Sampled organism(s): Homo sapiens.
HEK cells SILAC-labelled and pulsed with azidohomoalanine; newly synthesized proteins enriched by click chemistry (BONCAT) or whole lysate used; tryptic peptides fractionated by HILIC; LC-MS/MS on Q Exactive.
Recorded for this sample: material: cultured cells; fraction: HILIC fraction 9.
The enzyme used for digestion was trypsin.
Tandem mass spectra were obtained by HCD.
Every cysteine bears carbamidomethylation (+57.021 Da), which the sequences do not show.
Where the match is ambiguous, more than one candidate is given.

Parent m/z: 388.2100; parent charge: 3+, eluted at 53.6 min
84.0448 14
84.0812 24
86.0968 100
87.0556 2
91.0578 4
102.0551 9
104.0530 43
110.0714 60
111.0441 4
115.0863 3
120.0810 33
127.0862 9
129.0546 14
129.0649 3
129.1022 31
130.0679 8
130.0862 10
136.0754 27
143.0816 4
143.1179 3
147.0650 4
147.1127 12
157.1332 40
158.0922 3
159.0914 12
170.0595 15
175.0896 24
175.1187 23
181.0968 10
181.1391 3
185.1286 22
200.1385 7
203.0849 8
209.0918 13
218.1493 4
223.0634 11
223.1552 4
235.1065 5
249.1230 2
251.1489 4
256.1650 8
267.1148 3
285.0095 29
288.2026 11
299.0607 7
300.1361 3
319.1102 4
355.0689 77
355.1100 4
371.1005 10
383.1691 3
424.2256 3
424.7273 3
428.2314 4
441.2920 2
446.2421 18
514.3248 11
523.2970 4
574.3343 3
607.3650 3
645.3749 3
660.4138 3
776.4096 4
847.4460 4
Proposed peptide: MALAMAKPMAK (confident, 99%)
PTMs: none
Precursor mass error: +0.8 ppm
Share of listed intensity explained: 37%
Neutral mass: 1161.608 Da
Order not shown by the fragments: M1-A2, P8-M9
Fragment matches: 84.0812 (imm K-17), 86.0968 (imm L/I), 104.0530 (imm M), 129.1022 (y1-18), 130.0862 (y1-17), 147.1127 (y1), 175.0896 (a2), 200.1385 (y2-18), 203.0849 (b2), 218.1493 (y2), 256.1650 (internal ALA), 300.1361 (internal PMA), 424.2256 (y8^2), 428.2314 (y4-18), 446.2421 (y4), 574.3343 (y5), 645.3749 (y6), 776.4096 (y7), 847.4460 (y8)